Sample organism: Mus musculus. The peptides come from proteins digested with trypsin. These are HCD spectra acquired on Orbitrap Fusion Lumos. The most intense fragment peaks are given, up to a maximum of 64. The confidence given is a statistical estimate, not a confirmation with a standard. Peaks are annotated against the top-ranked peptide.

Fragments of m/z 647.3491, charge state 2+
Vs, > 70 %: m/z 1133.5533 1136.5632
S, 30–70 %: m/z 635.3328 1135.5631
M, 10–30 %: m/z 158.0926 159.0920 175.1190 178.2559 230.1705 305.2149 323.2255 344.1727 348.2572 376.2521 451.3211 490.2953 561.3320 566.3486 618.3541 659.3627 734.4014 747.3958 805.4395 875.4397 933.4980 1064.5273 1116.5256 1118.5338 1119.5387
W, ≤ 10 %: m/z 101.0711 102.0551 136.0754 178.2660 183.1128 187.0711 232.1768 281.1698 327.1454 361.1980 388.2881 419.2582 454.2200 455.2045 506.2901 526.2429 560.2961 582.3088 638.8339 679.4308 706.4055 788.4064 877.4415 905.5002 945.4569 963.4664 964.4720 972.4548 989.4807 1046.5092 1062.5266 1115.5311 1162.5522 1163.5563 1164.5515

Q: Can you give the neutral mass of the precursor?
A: That works out to 1292.684 Da: (m/z − 1.00728) × 2.

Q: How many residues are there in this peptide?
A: Number of residues: 8.

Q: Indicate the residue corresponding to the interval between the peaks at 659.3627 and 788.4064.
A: A difference of 129.0437 is observed; it matches glutamate (E), residue mass 129.0426.

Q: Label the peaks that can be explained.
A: 175.12 -> y1, 361.20 -> y2, 560.30 -> y4, 659.36 -> y5, 788.41 -> y6, 875.44 -> y7, 419.26 -> b1, 506.29 -> b2, 635.33 -> b3, 734.40 -> b4, 805.44 -> b5, 933.50 -> b6, 158.09 -> y1-NH3, 344.17 -> y2-NH3, 706.41 -> a4, 905.50 -> a6, 638.83 -> parent-NH3++, 101.07 -> immonium Q, 102.06 -> immonium E, 159.09 -> immonium W, 305.21 -> intact tag

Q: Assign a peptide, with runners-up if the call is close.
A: [TMTpro]-NSEVAQWR (firm, 99%)

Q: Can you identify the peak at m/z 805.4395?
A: The ion observed at m/z 805.4395 is b5. It represents the first 5 residues (NSEVA), charge 1+.

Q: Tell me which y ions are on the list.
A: y1, y2, y4, y5, y6 and y7.

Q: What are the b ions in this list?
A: b1, b2, b3, b4, b5 and b6.

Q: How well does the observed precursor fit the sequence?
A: From the calculated m/z, 647.3472, an error of +3.0 ppm follows.